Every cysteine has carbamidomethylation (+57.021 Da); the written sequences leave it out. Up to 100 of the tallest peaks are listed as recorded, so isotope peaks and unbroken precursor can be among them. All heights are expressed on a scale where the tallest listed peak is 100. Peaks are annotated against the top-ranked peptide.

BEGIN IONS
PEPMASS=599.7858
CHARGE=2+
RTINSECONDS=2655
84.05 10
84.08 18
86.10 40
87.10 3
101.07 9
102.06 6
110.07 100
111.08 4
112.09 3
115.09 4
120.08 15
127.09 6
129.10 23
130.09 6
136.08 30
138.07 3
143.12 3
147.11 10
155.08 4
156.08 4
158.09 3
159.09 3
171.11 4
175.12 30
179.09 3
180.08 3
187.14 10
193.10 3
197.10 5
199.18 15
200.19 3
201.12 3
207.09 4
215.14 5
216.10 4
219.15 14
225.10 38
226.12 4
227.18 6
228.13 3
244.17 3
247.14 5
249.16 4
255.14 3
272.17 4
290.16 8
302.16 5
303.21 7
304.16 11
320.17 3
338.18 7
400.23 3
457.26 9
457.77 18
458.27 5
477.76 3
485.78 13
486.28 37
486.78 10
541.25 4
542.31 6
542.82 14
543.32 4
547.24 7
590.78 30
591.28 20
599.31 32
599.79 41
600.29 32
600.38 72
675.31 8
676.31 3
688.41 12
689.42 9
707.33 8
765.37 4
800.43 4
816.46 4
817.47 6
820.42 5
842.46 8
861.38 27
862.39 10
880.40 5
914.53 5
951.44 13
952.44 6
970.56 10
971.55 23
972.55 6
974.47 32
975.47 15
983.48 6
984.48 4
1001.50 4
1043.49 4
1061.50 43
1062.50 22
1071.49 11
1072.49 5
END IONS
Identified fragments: 175.12 y1 +R, 304.16 y2 +E, 547.24 y4 +NE, 675.31 y5 +Q, 861.38 y6 +W, 974.47 y7 +L, 1061.50 y8 +S, 225.10 b2 +HS, 338.18 b3 +L, 158.09 y1-NH3, 1043.49 y8-H2O, 207.09 b2-H2O, 320.17 b3-H2O, 197.10 a2, 590.78 precursor-H2O(2+), 599.79 precursor(2+), 201.12 int(SL), 84.05 E-H2O immonium, 86.10 L/I immonium, 101.07 Q immonium, 102.06 E immonium, 110.07 H immonium, 112.09 R-NH3 immonium, 159.09 W immonium, 87.10 L/I immonium 13C, 111.08 H immonium 13C, 591.28 precursor-H2O(2+) 13C, 600.29 precursor(2+) 13C, 676.31 y5 13C, 862.39 y6 13C, 975.47 y7 13C, 1062.50 y8 13C
Candidates:
1. HSLWQNEER (0.99)
Mods: none
Elemental formula: C51H75N17O17
Calculated mass: 1197.5527 Da
Error: +3.6 ppm
Matched intensity: 48%
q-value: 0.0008
Protein: Chromodomain-helicase-DNA-binding protein 4 (CHD4, Q14839)
Location: 1709-1717
Precursor neutral mass: 1197.557 Da
Cleavage: one end was not made by the enzyme
Residues whose order the peaks leave open: N6-E7

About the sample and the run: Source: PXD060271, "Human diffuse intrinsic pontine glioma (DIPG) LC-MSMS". Organism: Homo sapiens. The sample: material: cells; extract: anti-Flag immunoprecipitation. The proteins were cleaved with trypsin. Fragment spectra were generated by HCD and measured on Q Exactive HF.